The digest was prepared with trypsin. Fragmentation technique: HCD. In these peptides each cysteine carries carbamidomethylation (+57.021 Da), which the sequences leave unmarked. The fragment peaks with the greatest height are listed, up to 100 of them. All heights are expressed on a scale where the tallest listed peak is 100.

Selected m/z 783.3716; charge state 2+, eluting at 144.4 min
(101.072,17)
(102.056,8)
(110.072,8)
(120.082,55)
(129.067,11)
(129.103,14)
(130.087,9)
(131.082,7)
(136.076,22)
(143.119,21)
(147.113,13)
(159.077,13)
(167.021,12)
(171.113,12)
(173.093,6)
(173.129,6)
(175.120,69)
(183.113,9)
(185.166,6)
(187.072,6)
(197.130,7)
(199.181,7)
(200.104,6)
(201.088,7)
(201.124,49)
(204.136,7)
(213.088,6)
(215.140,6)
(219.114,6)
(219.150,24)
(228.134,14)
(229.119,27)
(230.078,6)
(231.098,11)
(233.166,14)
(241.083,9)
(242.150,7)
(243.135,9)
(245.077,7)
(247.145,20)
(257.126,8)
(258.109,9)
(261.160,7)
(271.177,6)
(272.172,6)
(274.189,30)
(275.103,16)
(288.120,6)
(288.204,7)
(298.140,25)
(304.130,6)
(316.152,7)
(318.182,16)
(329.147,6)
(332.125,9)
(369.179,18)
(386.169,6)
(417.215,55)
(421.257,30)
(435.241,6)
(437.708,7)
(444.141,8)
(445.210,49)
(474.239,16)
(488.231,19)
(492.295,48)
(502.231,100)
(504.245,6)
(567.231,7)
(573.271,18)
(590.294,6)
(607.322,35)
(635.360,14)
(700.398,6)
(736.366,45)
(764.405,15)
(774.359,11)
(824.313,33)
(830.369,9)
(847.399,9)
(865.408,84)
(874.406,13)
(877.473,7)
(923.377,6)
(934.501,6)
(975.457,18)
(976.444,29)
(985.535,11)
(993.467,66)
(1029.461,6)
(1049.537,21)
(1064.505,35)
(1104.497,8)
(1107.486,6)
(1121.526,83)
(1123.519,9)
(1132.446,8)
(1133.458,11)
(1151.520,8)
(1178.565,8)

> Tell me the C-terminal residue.
That is arginine (R).

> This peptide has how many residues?
It contains 14 residues.

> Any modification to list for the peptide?
Modified: yes (cyclisation to pyroglutamate on the N-terminus).

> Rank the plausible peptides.
[-17.0265]-QYGLGAQEEDAFVR, probability 99%

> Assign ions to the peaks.
immonium Q at 101.072, immonium E at 102.056, immonium F at 120.082, internal GA at 129.067, immonium Y at 136.076, internal GL-28 at 143.119, internal DA-28 at 159.077, internal GL at 171.113, y1 at 175.120, internal DA at 187.072, internal AQ at 200.104, internal AF at 219.114, internal FV-28 at 219.150, internal GLG at 228.134, internal LGA at 242.150, internal ED at 245.077, internal FV at 247.145, internal GAQ at 257.126, internal QE at 258.109, y2 at 274.189, b2 at 275.103, a3 at 304.130, internal AFV at 318.182, internal AQE at 329.147, b3 at 332.125, internal GAQE at 386.169, a4 at 417.215, y3 at 421.257, b4 at 445.210, a5 at 474.239, y8-18^2 at 488.231, y4 at 492.295, b5 at 502.231, b6 at 573.271, y5-17 at 590.294, y5 at 607.322, y6 at 736.366, parent-18^2 at 774.359, b8 at 830.369, y7-18 at 847.399, y7 at 865.408, y8-18 at 975.457, y8-17 at 976.444, y8 at 993.467, y9 at 1064.505, y10-17 at 1104.497, y10 at 1121.526

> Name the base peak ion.
It is b5 at m/z 502.231: the first 5 residues (QYGLG), charge 1+.